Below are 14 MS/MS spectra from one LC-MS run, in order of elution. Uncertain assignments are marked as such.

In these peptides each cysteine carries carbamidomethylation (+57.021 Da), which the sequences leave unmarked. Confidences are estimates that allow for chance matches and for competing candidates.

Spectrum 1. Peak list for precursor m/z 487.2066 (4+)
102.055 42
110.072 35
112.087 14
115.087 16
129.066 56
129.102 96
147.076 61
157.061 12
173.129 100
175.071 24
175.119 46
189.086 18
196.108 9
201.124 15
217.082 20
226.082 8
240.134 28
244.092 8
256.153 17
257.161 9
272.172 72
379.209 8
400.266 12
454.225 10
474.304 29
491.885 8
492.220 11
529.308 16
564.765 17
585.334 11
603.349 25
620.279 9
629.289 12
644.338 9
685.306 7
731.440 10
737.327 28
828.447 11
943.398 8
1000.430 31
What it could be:
* SSSISEEKGDS(ph)DDEKPR: near certain
Mods: phosphorylation on S11; Share of listed intensity explained: 43%; Neutral mass: 1944.797 Da
Assignments:
272.172 y2
147.076 a2
175.119 y1
102.055 imm. E
1000.430 y9-H3PO4
737.327 y13-H3PO4++
175.071 b2
564.765 y10-H3PO4++
256.153 y4-H2O++
529.308 y4
112.087 imm. R-NH3
400.266 y3
157.061 b2-H2O
629.289 y11-H3PO4++
644.338 y5
244.092 b3-H2O

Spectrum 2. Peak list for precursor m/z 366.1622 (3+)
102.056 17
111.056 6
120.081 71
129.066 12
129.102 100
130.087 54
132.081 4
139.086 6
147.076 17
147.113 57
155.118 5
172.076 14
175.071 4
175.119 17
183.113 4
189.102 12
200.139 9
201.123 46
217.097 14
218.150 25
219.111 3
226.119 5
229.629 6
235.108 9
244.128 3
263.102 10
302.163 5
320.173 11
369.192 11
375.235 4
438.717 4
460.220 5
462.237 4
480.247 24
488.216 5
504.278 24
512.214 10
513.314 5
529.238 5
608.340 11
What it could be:
* SSS(ph)FKDFAK: likely
* SS(ph)SFKDFAK: long shot
* S(ph)SSFKDFAK: long shot
Neutral mass: 1095.465 Da
Assignments, taking the likeliest candidate:
129.102 y1-H2O
120.081 imm. F
147.113 y1
130.087 y1-NH3
201.123 y2-NH3
218.150 y2
480.247 y4
147.076 a2
608.340 y5
263.102 int DF
235.108 int DF-CO
200.139 y2-H2O
462.237 y4-H2O
183.113 y3++
175.071 b2
219.111 int FA
244.128 int KD

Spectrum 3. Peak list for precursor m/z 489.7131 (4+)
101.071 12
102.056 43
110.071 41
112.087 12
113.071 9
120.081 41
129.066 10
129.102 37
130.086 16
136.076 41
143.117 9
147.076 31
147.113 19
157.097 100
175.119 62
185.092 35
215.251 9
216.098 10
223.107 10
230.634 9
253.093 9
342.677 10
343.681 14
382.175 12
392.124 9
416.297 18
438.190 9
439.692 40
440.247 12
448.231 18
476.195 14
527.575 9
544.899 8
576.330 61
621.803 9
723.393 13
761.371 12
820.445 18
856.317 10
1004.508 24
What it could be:
* SPSSQETHDS(ph)PFCLRK: very likely
* SPSSQET(ph)HDSPFCLRK: long shot
Mods: phosphorylation on S10; Share of listed intensity explained: 60%; Neutral mass: 1954.823 Da
Assignments, taking the likeliest candidate:
157.097 a2
576.330 y4
102.056 imm. E
110.071 imm. H
120.081 imm. F
129.102 y1-H2O
185.092 b2
1004.508 y8-H3PO4
147.113 y1
416.297 y3
820.445 y6
130.086 y1-NH3
476.195 b9-H2O++
723.393 y5
101.071 imm. Q
112.087 imm. R-NH3
216.098 int SQ
253.093 int HD
621.803 y10-H3PO4++

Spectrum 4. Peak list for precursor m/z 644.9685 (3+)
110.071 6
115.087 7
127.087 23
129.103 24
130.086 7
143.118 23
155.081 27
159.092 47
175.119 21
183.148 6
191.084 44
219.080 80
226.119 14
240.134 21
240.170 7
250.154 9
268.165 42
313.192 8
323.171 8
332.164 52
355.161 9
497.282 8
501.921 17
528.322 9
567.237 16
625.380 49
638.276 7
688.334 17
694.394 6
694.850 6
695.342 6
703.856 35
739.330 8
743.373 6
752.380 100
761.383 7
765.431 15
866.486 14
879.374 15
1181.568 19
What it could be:
* M(ox)ALPPQEDATAS(ph)PPRQK: near certain
Mods: oxidation on M1 and phosphorylation on S12; Share of listed intensity explained: 67%; Neutral mass: 1931.884 Da
Assignments:
752.380 y14-H3PO4++
219.080 b2
332.164 b3
625.380 y5
191.084 a2
268.165 b3-CH4SO
703.856 y13-H3PO4++
155.081 b2-CH4SO
129.103 y1-H2O
567.237 int PPQED
765.431 y7-H3PO4
226.119 int PQ
866.486 y8-H3PO4
528.322 y4
355.161 int PQE
313.192 y5++
323.171 int PPQ
130.086 y1-NH3
638.276 int PPQEDA
694.394 y6-H3PO4

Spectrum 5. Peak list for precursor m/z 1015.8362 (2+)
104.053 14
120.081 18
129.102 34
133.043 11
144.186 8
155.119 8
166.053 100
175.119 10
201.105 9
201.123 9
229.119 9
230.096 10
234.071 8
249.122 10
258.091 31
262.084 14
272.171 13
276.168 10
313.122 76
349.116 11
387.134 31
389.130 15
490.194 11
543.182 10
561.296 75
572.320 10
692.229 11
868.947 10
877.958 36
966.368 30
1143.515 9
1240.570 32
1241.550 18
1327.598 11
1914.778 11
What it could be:
* VENM(ox)SSNQDGNDS(ph)DEFM(ox): toss-up
* VENM(ox)SS(ph)NQDGNDSDEFM(ox): long shot
* VENM(ox)S(ph)SNQDGNDSDEFM(ox): long shot
Neutral mass: 2029.658 Da
Assignments, taking the likeliest candidate:
166.053 y1
313.122 y2
120.081 imm. F
104.053 imm. M
349.116 int NM(ox)S
490.194 b4
249.122 y2-CH4SO
229.119 b2
201.123 a2

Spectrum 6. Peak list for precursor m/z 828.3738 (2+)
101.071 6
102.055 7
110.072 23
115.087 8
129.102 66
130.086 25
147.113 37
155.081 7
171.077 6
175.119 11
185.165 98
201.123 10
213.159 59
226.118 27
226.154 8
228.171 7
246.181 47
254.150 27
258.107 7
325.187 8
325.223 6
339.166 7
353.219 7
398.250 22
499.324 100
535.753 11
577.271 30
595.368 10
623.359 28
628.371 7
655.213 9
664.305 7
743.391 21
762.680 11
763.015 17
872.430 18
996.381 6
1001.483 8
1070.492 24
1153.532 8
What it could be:
* VLSSTS(ph)EEDEPGVVK: very likely
* VLSS(ph)TSEEDEPGVVK: long shot
Mods: phosphorylation on S6; Share of listed intensity explained: 69%; Neutral mass: 1654.733 Da
Assignments, taking the likeliest candidate:
499.324 y5
185.165 a2
129.102 y1-H2O
213.159 b2
246.181 y2
147.113 y1
254.150 int PGV
130.086 y1-NH3
1070.492 y10-H3PO4
743.391 y7
872.430 y8
535.753 y10-H3PO4++
201.123 int LS
1001.483 y9
628.371 y6
155.081 int PG
353.219 int PGVV
228.171 y2-H2O
102.055 imm. E

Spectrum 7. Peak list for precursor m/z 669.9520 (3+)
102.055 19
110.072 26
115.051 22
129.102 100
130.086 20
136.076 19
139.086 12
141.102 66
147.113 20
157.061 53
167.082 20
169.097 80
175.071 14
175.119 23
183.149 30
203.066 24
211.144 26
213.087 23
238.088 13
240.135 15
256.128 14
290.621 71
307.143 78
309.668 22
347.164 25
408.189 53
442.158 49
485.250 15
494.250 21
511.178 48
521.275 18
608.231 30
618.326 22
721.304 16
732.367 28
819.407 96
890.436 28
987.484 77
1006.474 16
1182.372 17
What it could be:
* SDPDGGDS(ph)PLPASGGPLTCK: near certain
Mods: phosphorylation on S8; Share of listed intensity explained: 73%; Neutral mass: 2006.834 Da
Assignments:
129.102 y1-H2O
819.407 y8
169.097 int PA
307.143 y2
987.484 y10
141.102 int PA-CO
408.189 y3
442.158 int PDGGD
511.178 b6-H2O
183.149 int PL-CO
890.436 y9
732.367 y7
211.144 int PL
203.066 b2
213.087 int DP
115.051 int GG
618.326 y5
309.668 y5++
494.250 y10++
130.086 y1-NH3
147.113 y1
521.275 y4
485.250 y10-H2O++
175.071 a2
256.128 int PAS

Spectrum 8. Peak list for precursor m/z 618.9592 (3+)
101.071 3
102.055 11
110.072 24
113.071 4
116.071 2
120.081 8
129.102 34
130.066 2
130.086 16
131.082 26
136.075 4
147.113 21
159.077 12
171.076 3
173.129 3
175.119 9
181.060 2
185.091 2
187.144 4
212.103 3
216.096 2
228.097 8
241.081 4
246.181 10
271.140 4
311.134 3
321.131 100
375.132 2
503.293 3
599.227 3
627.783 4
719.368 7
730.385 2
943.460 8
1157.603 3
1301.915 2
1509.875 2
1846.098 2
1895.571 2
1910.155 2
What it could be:
* SAS(ph)ATSLTLSHCVDVVK: toss-up
* SASATS(ph)LTLSHCVDVVK: long shot
* SASAT(ph)SLTLSHCVDVVK: long shot
Neutral mass: 1853.856 Da
Assignments, taking the likeliest candidate:
129.102 y1-H2O
131.082 a2
110.072 imm. H
147.113 y1
130.086 y1-NH3
159.077 b2
246.181 y2
228.097 b3-H3PO4
943.460 y8
719.368 y6
173.129 y3++
1157.603 y10
375.132 int CVD

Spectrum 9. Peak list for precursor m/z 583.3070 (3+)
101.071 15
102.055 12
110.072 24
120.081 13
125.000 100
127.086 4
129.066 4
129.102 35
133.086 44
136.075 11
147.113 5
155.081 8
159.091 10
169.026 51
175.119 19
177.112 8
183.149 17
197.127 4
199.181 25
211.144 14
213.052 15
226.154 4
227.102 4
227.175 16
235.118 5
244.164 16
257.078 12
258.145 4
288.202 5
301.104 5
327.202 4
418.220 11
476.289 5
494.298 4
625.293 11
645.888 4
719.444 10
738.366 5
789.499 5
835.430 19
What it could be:
* LLASQGSQGAPLLST(ph)PK: likely
* LLASQGSQGAPLLS(ph)TPK: long shot
Neutral mass: 1746.899 Da
Assignments, taking the likeliest candidate:
129.102 y1-H2O
199.181 a2
835.430 y7
244.164 y2
227.175 b2
101.071 imm. Q
418.220 y7++
625.293 y5
147.113 y1
327.202 y3-H3PO4
226.154 y2-H2O

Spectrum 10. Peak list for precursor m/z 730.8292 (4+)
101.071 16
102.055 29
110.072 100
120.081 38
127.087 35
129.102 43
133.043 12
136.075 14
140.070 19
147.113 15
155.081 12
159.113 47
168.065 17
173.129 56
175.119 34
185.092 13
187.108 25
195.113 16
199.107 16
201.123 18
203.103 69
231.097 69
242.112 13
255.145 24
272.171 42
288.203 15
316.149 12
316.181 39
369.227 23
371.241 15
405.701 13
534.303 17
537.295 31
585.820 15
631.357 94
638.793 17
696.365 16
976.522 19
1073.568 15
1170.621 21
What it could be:
* TEEPASDKGS(ph)EAEAHMPPPFTPYVPR: toss-up
* TEEPAS(ph)DKGSEAEAHMPPPFTPYVPR: toss-up
Neutral mass: 2919.288 Da
Assignments, taking the likeliest candidate:
110.072 imm. H
631.357 y5
231.097 b2
203.103 a2
272.171 y2
316.181 y5++
120.081 imm. F
175.119 y1
537.295 y9++
102.055 imm. E
255.145 y2-NH3
1170.621 y10
976.522 y8
534.303 y4
199.107 int TP
195.113 int PP
371.241 y3
1073.568 y9
585.820 y10++
136.075 imm. Y

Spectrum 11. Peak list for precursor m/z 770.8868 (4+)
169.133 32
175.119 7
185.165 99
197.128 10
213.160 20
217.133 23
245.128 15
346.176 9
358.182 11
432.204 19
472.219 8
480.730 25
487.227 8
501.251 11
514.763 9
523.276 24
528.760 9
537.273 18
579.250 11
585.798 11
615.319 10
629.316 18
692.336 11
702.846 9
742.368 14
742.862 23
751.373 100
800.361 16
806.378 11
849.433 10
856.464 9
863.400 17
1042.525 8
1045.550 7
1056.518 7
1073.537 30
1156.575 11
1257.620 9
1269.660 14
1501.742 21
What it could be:
* VIPSQEHLNGPLPVPFTNGEIQKENS(ph)R: very likely
Mods: phosphorylation on S26; Share of listed intensity explained: 67%; Neutral mass: 3079.518 Da
Assignments:
751.373 y13-H3PO4++
185.165 a2
169.133 int PV-CO
217.133 int PF-CO
1501.742 y13-H3PO4
213.160 b2
629.316 y11-H3PO4++
800.361 y13++
245.128 int PF
579.250 int PSQEH
692.336 int PSQEHL
358.182 y3-H3PO4
501.251 b9-NH3++
1156.575 y10-H3PO4
615.319 y5-H3PO4
197.128 int PV
849.433 y15-H3PO4++
856.464 y7-H3PO4
346.176 int PFT
1257.620 y11-H3PO4
702.846 y12-H3PO4++
487.227 y4-H3PO4
1042.525 y9-H3PO4
175.119 y1

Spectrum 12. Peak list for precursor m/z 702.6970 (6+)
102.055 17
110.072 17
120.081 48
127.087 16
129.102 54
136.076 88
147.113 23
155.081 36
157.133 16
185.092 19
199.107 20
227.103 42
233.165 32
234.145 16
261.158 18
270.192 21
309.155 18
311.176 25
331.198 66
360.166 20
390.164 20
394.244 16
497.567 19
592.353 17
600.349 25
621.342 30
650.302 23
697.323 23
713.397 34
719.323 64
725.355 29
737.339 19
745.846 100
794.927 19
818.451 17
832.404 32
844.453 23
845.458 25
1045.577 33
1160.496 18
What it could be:
* RLS(ph)NVSLPGPGLSVPRPLQPEYVALPSEESHVHQEPSK: toss-up
Neutral mass: 4210.138 Da
Assignments:
745.846 y13++
136.076 imm. Y
331.198 y3
719.323 b6-H2O
129.102 y1-H2O
227.103 int PE
155.081 int PG
832.404 b7-H2O
725.355 y6
147.113 y1
697.323 y12++
650.302 b5
270.192 b2
360.166 b6-H2O++
199.107 int PE-CO
390.164 int PEY
737.339 b6
185.092 int PS
497.567 y13+++
309.155 int PGPG
592.353 int PRPLQ
102.055 imm. E
110.072 imm. H
127.087 b2-NH3++
234.145 y2

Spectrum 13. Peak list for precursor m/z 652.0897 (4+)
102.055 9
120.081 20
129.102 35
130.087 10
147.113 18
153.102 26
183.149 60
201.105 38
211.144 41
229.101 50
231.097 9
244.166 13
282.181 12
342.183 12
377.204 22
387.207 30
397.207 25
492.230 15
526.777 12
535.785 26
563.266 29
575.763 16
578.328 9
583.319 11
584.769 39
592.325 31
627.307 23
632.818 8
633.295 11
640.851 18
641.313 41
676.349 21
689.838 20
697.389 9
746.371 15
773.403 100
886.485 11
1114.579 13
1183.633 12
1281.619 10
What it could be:
* S(ph)KLSRQSATEIPLPMLPLADTEK: toss-up
* SKLS(ph)RQSATEIPLPMLPLADTEK: long shot
* SKLSRQS(ph)ATEIPLPMLPLADTEK: long shot
* SKLSRQSAT(ph)EIPLPMLPLADTEK: long shot
Neutral mass: 2604.330 Da
Assignments, taking the likeliest candidate:
773.403 y7
183.149 int IP-CO
229.101 int PM
641.313 b11++
211.144 int IP
584.769 b10++
201.105 int PM-CO
129.102 y1-H2O
592.325 b11-H3PO4++
387.207 y7++
563.266 y5
535.785 b10-H3PO4++
397.207 int PLAD
377.204 y3
676.349 y6
689.838 b12++
147.113 y1
640.851 b12-H3PO4++
575.763 b10-H2O++
492.230 y4
1114.579 y10
282.181 int PLA
1183.633 b11-H3PO4
342.183 int LPM
886.485 y8
130.087 y1-NH3
1281.619 b11
231.097 int TE
102.055 imm. E
697.389 b13-H3PO4++

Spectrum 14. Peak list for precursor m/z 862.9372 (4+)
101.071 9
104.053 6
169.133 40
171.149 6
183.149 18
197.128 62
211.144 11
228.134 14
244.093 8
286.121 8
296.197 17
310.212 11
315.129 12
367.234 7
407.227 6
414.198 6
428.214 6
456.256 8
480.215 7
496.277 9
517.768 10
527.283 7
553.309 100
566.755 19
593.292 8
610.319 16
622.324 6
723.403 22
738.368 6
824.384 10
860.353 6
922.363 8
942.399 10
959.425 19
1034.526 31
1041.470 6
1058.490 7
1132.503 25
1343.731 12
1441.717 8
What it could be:
* ATMAQNENVVVQPVVAENIPVIPLSDS(ph)PPPSR: very likely
Mods: phosphorylation on S27; Share of listed intensity explained: 90%; Neutral mass: 3447.720 Da
Assignments:
553.309 y5
197.128 int PV
169.133 int PV-CO
1034.526 y10-H3PO4
1132.503 y10
566.755 y10++
959.425 b9
183.149 int IP-CO
296.197 int PVV
610.319 int PVVAEN
228.134 int VQ
1343.731 y13-H3PO4
315.129 int AEN
211.144 int IP
310.212 int IPV
517.768 y10-H3PO4++
942.399 b9-NH3
824.384 y8-H3PO4
496.277 int PVVAE
101.071 imm. Q
286.121 b3-H2O
456.256 y4
244.093 int NE
1441.717 y13
922.363 y8
1058.490 b10
367.234 int PVVA
1041.470 b10-NH3
104.053 imm. M
860.353 b8
414.198 int VAEN
428.214 int AENI
622.324 y6-H3PO4

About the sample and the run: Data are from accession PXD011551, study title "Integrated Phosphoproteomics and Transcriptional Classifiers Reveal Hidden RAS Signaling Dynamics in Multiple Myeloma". In terms of species, the sample is from Homo sapiens. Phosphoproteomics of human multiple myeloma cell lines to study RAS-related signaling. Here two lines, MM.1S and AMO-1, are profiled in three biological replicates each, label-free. Conditions of this sample: health: multiple myeloma; strain: MM.1S; extract: phosphopeptide enrichment (Fe3+-IMAC). Digest: trypsin. The spectra come from Q Exactive Plus, and fragmentation was by HCD.